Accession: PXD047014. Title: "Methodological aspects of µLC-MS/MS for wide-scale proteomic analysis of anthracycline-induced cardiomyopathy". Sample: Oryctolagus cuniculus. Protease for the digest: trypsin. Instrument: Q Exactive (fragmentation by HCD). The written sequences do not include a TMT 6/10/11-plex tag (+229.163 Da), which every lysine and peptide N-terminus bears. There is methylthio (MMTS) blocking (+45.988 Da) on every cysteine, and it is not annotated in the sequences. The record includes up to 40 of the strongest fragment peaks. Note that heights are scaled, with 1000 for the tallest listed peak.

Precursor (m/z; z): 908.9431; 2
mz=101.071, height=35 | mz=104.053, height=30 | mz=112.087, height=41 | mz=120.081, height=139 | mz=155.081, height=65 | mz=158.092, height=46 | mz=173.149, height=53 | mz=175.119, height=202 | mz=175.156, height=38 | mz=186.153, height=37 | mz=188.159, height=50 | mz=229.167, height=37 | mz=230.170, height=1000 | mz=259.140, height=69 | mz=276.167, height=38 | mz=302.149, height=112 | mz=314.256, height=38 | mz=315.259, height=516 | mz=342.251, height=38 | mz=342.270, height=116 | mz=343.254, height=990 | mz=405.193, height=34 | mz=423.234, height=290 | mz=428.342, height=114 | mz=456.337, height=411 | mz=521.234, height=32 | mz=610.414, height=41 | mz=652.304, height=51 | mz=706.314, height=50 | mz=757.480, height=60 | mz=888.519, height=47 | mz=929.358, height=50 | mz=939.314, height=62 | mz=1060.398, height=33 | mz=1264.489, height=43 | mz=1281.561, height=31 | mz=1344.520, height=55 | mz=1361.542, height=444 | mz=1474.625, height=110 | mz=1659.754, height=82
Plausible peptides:
#1 IIPGFMCQGGDFTR: 0.99
Modified residues: only the fixed ones; Chemical formula: C77[13C]4H126N19[15N]O21S3; Theoretical neutral mass: 1815.8673 Da; Intensity explained: 88%; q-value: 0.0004; Residues the ladder does not order: C7-Q8, G9-D11
Labelled peaks:
imm Q 101.07
imm M 104.05
imm R-NH3 112.09
imm F 120.08
int PG 155.08
y1-NH3 158.09
y1 175.12
cleaved tag 230.17
y2-NH3 259.14
y2 276.17
int PGF 302.15
a1 315.26
b1 343.25
y3 423.23
a2 428.34
b2 456.34
y4-NH3 521.23
b4 610.41
y6 652.30
b5 757.48
b6 888.52
y8 929.36
y9 1060.40
y11 1264.49
y12-NH3 1344.52
y12 1361.54
y13 1474.63